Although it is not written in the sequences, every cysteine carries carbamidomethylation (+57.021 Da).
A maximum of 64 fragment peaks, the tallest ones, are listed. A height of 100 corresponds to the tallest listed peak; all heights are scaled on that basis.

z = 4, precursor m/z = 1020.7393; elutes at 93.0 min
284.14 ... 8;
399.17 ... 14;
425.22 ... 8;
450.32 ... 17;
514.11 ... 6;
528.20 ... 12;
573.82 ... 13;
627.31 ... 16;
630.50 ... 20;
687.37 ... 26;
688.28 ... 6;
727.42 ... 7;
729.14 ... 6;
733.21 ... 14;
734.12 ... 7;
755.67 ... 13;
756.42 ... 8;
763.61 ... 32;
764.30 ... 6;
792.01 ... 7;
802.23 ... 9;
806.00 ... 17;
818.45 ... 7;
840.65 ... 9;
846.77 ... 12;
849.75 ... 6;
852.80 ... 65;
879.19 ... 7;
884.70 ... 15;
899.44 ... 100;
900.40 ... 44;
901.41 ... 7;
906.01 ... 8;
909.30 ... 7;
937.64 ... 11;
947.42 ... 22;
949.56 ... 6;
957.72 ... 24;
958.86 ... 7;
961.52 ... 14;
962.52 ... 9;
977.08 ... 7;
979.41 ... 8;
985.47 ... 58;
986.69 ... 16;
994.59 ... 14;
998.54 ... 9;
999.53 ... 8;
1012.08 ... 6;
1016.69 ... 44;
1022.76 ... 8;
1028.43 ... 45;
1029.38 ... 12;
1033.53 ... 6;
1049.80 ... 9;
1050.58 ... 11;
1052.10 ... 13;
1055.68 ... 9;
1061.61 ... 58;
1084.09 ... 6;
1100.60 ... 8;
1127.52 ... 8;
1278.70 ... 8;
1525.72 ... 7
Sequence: RGEAPFSTDANLLHTSSEGKVLEDPWDEVPDYVYSR
Probability: 0.99
Alternative assignments: -
Chemical formula: C180H267N47O62; Theoretical neutral mass: 4078.9185 Da; Precursor mass error: +2.4 ppm; Explained intensity: 61%; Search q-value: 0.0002
Peak assignments: 425.22 -> y3+, 687.37 -> y5+, 802.23 -> y6+, 899.44 -> y7+, 450.32 -> y7++, 998.54 -> y8+, 1127.52 -> y9+, 1525.72 -> y12+, 763.61 -> y12++, 1084.09 -> y18++, 961.52 -> b9+, 573.82 -> b11++, 630.50 -> b12++, 755.67 -> b14++, 806.00 -> b15++, 849.75 -> b16++, 957.72 -> b18++, 852.80 -> b24+++, 985.47 -> b27+++, 1028.43 -> b28+++, 1061.61 -> b29+++, 727.42 -> b7-H2O+, 977.08 -> b19-H2O++, 688.28 -> y5+ isotope, 900.40 -> y7+ isotope, 962.52 -> b9+ isotope

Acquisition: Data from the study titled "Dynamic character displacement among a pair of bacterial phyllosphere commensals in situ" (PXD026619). The study's record names Rhizobium sp. Leaf68 and Sphingomonas sp. Leaf257. The digestion used trypsin. Tandem mass spectra were obtained on Orbitrap Fusion by means of HCD fragmentation. Fragment tolerance: 0.5 m/z.